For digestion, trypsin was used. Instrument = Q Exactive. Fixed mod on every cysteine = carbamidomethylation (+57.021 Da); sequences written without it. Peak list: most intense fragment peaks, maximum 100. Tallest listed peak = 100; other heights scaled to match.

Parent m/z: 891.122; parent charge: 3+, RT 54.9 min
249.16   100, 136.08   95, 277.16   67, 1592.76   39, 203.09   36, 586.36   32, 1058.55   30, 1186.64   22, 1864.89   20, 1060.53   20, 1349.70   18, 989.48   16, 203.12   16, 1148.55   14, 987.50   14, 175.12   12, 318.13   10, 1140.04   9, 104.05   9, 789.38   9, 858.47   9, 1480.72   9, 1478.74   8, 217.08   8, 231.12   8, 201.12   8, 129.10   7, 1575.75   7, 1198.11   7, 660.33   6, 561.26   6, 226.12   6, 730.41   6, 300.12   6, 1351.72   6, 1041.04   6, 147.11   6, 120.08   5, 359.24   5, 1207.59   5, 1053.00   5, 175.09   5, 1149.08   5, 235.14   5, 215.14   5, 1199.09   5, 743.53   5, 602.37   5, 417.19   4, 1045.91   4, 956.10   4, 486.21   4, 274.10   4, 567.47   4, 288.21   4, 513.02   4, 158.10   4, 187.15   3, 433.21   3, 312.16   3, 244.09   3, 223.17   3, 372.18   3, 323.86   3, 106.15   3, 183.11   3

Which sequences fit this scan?
LYVTDTLSSVNEYKAEQEELALR - 99%

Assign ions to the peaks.
- 249.16: a2
- 136.08: imm. Y
- 277.16: b2
- 1592.76: y13
- 1058.55: y9
- 1186.64: y10
- 1349.70: y11
- 1148.55: y20^2
- 987.50: y8
- 175.12: y1
- 318.13: internal TDT
- 1140.04: y20-17^2
- 858.47: y7
- 1478.74: y12
- 217.08: internal TD
- 201.12: internal VT
- 1575.75: y13-17
- 1198.11: y21^2
- 730.41: y6
- 300.12: internal TDT-18
- 359.24: y3
- 215.14: internal TL
- 288.21: y2
- 244.09: internal NE
- 183.11: internal VT-18

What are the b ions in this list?
b2.

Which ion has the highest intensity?
The ion a2 gives the peak at m/z 249.16; it corresponds to the first 2 residues (LY), charge 1+, minus CO.

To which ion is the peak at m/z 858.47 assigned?
m/z 858.47 is y7: the last 7 residues (QEELALR), charge 1+.

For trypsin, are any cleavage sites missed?
n = 1; after K14.